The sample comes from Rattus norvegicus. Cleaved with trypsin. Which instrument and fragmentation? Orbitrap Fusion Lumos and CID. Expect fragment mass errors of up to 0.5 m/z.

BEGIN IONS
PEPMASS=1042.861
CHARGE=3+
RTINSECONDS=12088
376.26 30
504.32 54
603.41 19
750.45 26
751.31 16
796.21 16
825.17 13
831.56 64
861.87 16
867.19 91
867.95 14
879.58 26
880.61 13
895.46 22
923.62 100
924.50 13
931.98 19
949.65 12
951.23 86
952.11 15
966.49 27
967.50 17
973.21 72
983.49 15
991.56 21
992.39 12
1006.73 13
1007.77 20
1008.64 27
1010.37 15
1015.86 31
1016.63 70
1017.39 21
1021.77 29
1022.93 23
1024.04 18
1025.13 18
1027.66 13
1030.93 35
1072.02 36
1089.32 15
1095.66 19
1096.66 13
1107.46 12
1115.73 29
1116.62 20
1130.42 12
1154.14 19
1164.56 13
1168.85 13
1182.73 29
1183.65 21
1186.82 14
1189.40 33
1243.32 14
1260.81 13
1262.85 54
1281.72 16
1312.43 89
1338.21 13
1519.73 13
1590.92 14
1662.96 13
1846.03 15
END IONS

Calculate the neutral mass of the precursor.
3125.561 Da. Working: subtract the proton mass 1.00728 from the m/z, then multiply by 3.

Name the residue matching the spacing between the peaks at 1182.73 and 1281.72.
Observed difference: 98.99. Matching residue: valine (V). Residue mass: 99.07.

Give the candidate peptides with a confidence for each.
[TMT6plex]-TVLQC[Carbamidomethyl]C[Carbamidomethyl]PTSDGAAAAIVSSEEFVQK[TMT6plex]
P(correct): 99%

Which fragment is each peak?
{"376.26": "y1+", "504.32": "y2+", "603.41": "y3+", "750.45": "y4+", "879.58": "y5+", "1008.64": "y6+", "1095.66": "y7+", "1182.73": "y8+", "1281.72": "y9+", "991.56": "b6+", "1519.73": "b12+", "867.19": "b15++", "1846.03": "b16+", "923.62": "b16++", "973.21": "b17++", "1016.63": "b18++", "1189.40": "b21++", "1262.85": "b22++", "1312.43": "b23++", "1164.56": "y8-H2O+", "1007.77": "b18-H2O++", "1115.73": "b20-H2O++", "796.21": "b13++ or y13-NH3++", "831.56": "b5+ or b14++", "1590.92": "b13+ or y13-NH3+", "751.31": "y4+ isotope", "880.61": "y5+ isotope", "992.39": "b6+ isotope", "1096.66": "y7+ isotope", "1183.65": "y8+ isotope"}

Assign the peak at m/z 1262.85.
The peak at m/z 1262.85 comes from b22++, that is, the first 22 residues (TVLQCCPTSDGAAAAIVSSEEF), charge 2+.

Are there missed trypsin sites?
No missed sites.